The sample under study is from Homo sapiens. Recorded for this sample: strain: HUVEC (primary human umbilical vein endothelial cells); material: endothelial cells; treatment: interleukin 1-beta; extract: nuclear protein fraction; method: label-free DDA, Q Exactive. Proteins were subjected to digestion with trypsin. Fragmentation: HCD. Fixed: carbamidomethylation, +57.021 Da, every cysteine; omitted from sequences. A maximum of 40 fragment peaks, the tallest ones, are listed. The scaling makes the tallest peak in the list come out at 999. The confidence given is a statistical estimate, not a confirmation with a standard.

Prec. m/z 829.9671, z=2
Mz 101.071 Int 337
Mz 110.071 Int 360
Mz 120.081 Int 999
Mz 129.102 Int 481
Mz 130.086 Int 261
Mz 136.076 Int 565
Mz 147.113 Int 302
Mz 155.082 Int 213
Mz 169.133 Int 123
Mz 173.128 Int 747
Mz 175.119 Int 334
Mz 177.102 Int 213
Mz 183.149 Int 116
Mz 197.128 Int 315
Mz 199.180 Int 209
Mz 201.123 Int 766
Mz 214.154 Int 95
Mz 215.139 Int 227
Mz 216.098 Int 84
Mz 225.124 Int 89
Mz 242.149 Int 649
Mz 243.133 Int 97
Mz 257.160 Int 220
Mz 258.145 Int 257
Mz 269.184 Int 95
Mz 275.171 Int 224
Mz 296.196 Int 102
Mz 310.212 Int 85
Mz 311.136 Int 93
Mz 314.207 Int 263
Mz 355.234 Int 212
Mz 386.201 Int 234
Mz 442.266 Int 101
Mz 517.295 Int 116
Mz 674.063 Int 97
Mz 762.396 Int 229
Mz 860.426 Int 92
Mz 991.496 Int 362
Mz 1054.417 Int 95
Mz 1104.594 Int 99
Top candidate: SLLQLITQSSALEQK (confidence 99%)
Molecular formula: C72H127N19O25 | Monoisotopic mass: 1657.9251 Da | Mass error: -3.3 ppm | From protein: DNA ligase 4 (LIG4, P49917) | Organism: Homo sapiens | Measured neutral mass: 1657.920 Da | Order not fixed by the main ion series: S1-L2, T7-Q8, S9-A11, L12-E13
Fragment assignments:
  201.123 b2
  173.128 a2
  129.102 y1-H2O
  991.496 y9
  101.071 imm(Q)
  147.113 y1
  314.207 b3
  130.086 y1-NH3
  258.145 y2-NH3
  386.201 y3-H2O
  762.396 y7
  275.171 y2
  257.160 y2-H2O
  355.234 LLQ internal
  517.295 y4
  296.196 b3-H2O
  442.266 b4
  1104.594 y10